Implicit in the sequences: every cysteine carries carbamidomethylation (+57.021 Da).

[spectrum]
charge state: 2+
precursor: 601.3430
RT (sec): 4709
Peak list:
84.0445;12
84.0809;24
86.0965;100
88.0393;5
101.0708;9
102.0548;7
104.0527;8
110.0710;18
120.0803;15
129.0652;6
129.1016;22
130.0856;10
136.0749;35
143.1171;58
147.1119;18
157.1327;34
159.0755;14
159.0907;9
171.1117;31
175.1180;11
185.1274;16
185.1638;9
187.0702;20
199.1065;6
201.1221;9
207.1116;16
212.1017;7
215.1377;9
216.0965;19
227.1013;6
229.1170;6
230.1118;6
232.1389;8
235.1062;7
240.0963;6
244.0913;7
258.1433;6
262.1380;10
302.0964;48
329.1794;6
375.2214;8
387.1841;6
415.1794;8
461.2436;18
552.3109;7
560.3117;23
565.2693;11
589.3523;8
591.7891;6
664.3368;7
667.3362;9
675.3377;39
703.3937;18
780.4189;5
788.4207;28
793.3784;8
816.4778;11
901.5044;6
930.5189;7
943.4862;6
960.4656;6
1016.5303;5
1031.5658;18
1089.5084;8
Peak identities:
147.1119: y1
262.1380: y2
375.2214: y3
589.3523: y5
703.3937: y6
816.4778: y7
930.5189: y8
1031.5658: y9
171.1117: b2
129.1016: y1-H2O
130.0856: y1-NH3
143.1171: a2
329.1794: internal TNI
84.0809: imm K-NH3
86.0965: imm L/I
88.0393: imm D
Best candidate: AVTNINTLLDK (0.99)
Calculated monoisotopic mass: 1200.6714 Da; Error: +0.0 ppm; Matched intensity: 37%; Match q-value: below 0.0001; From protein: Ubiquitin protein ligase E3 component n-recognin 4 (UBR4, A0A671TLH6); Taxon: Sparus aurata

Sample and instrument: The specimen is from Sparus aurata. The sample: material: skin mucus; treatment: hypoxia. The protein sample was treated with trypsin for digestion. The peptides were measured on Q Exactive.